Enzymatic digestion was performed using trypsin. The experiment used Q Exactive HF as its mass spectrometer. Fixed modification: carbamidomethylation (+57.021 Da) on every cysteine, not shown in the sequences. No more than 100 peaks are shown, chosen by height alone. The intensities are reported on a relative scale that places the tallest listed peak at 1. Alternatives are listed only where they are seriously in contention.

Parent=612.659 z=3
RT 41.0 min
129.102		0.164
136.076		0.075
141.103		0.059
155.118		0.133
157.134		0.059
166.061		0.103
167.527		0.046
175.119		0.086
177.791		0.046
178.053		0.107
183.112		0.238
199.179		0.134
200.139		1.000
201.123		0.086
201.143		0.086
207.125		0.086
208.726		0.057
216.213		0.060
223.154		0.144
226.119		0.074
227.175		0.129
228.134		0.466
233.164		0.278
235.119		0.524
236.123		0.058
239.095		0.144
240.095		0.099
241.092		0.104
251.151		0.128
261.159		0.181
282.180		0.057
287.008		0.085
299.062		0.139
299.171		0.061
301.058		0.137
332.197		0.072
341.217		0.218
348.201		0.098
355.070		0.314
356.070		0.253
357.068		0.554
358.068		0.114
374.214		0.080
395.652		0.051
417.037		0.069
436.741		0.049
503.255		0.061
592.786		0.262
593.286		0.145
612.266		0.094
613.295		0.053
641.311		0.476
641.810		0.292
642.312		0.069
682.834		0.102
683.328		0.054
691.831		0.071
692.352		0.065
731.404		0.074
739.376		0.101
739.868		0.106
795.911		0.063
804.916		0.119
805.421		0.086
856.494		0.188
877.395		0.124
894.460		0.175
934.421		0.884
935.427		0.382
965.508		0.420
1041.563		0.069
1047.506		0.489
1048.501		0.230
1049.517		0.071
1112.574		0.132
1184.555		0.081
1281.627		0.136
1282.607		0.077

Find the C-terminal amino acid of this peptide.
Arginine, i.e. R.

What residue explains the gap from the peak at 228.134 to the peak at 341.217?
For a gap of 113.083, the match is leucine or isoleucine (L/I), with residue mass 113.084.

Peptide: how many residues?
17 residues in total.

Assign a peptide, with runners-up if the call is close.
#1 NLILTPHIGGSTEEAQR (99%)

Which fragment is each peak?
200.139 a2+; 934.421 y9+; 235.119 internal PH; 1047.506 y10+; 641.311 y12++; 228.134 b2+; 935.427 y9+ M+1; 641.810 y12++ M+1; 592.786 y11++; 1048.501 y10+ M+1; 341.217 b3+; 593.286 y11++ M+1; 223.154 internal HI-CO; 1281.627 y12+; 199.179 internal LI-CO; 227.175 internal LI; 251.151 internal HI; 877.395 y8+; 804.916 y15++; 739.868 y14-NH3++; 682.834 y13-H2O++; 739.376 y14-H2O++; 348.201 internal PHI; 175.119 y1+; 805.421 y15++ M+1; 201.143 a2+ M+1; 207.125 internal PH-CO; 1184.555 y11+; 374.214 y3+; 691.831 y13++; 642.312 y12++ M+2; 795.911 y15-H2O++; 503.255 y4+; 236.123 internal PH M+1
Likely also present: LFAYSRPTTVA (2+), giving 261.159 b2+; 332.197 b3+; 731.404 y7+; 894.460 y8+; 965.508 y9+; 1112.574 y10+